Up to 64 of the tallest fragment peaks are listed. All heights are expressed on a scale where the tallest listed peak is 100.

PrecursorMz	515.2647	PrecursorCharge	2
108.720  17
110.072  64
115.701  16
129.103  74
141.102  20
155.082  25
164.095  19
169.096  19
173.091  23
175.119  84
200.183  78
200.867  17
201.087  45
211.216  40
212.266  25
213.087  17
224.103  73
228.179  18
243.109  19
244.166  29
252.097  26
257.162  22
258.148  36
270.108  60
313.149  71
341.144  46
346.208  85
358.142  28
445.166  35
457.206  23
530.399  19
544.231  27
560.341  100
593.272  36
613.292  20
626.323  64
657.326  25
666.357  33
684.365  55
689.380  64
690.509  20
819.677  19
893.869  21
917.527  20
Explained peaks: 346.208 (y3 +AQK); 560.341 (y5 +TI); 689.380 (y6 +E); 270.108 (b3 +(pyro)-QSA); 341.144 (b4 +A); 129.103 (y1-H2O); 257.162 (y2-H2O); 252.097 (b3-H2O); 313.149 (a4)
Peptide call: (pyro)-QSAAETIAQK
Reliability: probable
Other candidates: none
Mods: cyclisation to pyroglutamate on the N-terminus
Error: +1.0 ppm
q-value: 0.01
Source protein: Pyruvate dehydrogenase E1 component subunit alpha (pdhA, P21881)
Organism: Bacillus subtilis
Neutral mass: 1028.515 Da

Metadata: The sample derives from Bacillus subtilis subsp. subtilis str. 168. Digestion of the proteins employed trypsin. Spectrometer: Q Exactive.